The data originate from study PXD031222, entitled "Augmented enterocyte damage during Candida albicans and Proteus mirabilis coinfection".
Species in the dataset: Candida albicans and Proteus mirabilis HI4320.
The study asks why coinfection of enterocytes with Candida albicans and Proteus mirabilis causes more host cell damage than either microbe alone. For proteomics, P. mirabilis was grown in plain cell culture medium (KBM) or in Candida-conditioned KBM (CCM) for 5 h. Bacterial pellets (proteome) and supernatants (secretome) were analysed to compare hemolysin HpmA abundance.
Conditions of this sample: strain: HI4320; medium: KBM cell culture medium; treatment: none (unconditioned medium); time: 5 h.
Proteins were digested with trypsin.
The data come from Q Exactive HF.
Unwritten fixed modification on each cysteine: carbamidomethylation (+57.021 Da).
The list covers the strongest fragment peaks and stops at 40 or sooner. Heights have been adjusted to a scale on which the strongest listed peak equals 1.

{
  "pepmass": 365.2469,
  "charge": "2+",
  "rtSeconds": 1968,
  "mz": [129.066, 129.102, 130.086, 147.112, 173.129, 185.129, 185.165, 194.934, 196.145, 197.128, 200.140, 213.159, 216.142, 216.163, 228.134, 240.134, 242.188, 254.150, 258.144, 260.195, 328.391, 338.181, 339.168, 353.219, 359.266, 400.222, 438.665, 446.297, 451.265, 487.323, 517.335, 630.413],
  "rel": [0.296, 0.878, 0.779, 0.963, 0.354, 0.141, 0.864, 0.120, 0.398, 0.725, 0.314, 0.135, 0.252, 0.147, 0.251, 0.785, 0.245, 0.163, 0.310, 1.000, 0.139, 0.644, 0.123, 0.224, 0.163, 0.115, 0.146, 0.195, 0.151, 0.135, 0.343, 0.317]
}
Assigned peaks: 260.195: y2, 147.112: y1, 129.102: y1-H2O, 185.165: a2, 240.134: internal ASV-H2O, 130.086: y1-NH3, 517.335: y5, 630.413: y6, 258.144: internal ASV, 242.188: y2-H2O, 353.219: b4-H2O, 446.297: y4, 359.266: y3, 185.129: internal LA, 213.159: b2
Best match: VLASVLK 99%
Modified residues: none
Molecular formula: C34H64N8O9
Mass error: -0.5 ppm
Share of listed intensity explained: 62%
Backbone bonds with an ion: 6 of 6
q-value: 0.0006
Taxon: Proteus mirabilis
Measured neutral mass: 728.479 Da
Order taken from the database: none